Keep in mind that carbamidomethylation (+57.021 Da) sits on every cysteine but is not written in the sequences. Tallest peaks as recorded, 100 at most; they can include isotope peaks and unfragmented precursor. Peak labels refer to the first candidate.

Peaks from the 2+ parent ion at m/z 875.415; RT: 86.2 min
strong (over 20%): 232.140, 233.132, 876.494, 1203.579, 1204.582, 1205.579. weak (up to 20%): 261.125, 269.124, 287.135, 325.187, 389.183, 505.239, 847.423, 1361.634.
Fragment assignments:
1203.58: y13
1204.58: y13 iso1
232.14: y2
1205.58: y13 iso2
233.13: a2
389.18: b3
1361.63: y15
505.24: y5
847.42: y9
325.19: b3-CH4SO
261.13: b2
269.12: int QGT-H2O
287.14: int QGT
Match: M(ox)LQGTPGMAGATITGDGR (strong)
Matched intensity: 86%; Source protein: Chemotaxis protein CheA (PA1458, G3XCT6); Location: 718-735; Organism: Pseudomonas aeruginosa; Precursor neutral mass: 1748.815 Da; Residues whose order the peaks leave open: M1-L2, G4-T5, P6-A9, G10-I13, T14-D16, G17-R18

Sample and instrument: This one is from Pseudomonas aeruginosa PAO1. Experimental condition: material: cells; medium: M9 minimal medium; time: 16 h (mid-log phase). Proteins were digested with trypsin. Acquired on Q Exactive.